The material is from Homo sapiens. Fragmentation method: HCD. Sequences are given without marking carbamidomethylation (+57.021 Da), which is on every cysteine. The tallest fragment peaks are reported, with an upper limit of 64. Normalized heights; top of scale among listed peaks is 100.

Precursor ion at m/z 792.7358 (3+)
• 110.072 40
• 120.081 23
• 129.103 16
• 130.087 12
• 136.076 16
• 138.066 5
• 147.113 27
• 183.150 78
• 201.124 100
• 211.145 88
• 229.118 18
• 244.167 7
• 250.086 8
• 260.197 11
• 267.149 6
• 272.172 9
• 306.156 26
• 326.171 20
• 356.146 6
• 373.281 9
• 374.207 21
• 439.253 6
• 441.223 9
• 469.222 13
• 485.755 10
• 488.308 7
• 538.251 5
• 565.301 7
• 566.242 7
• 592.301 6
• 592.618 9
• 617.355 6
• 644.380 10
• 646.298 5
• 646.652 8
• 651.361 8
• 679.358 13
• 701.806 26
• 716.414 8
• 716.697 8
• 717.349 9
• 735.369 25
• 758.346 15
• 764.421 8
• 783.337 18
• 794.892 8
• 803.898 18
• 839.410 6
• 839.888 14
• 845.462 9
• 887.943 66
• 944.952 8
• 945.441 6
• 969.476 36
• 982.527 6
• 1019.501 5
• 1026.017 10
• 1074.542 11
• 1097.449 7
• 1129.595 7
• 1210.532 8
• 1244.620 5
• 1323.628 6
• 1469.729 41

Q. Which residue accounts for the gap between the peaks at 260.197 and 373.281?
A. The residue mass of leucine or isoleucine (L/I) is 113.084, which matches the gap of 113.084.

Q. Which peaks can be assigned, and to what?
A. y1 (147.113) | y2 (260.197) | y3 (373.281) | y4 (488.308) | y5 (617.355) | y6 (716.414) | y7 (845.462) | y8 (982.527) | y9 (1129.595) | y9(2+) (565.301) | y10 (1244.620) | y12 (1469.729) | y12(2+) (735.369) | y13(2+) (803.898) | y14(2+) (839.410) | y15(2+) (887.943) | y16(2+) (969.476) | y17(2+) (1026.017) | y18(2+) (1074.542) | y18(3+) (716.697) | b2 (229.118) | b3 (326.171) | b4 (439.253) | b16(2+) (944.952) | y1-H2O (129.103) | y1-NH3 (130.087) | y13-H2O(2+) (794.892) | a2 (201.124) | internal LP-CO (183.150) | internal LP (211.145) | internal PAH (306.156) | internal PLY (374.207) | internal YPAH (469.222) | internal PAHPQD (646.298) | internal PLYPAH (679.358) | imm. H (110.072) | imm. F (120.081) | imm. Y (136.076)

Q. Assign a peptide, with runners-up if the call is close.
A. DLPLYPAHPQDFHEVEDLIK - near certain, 99%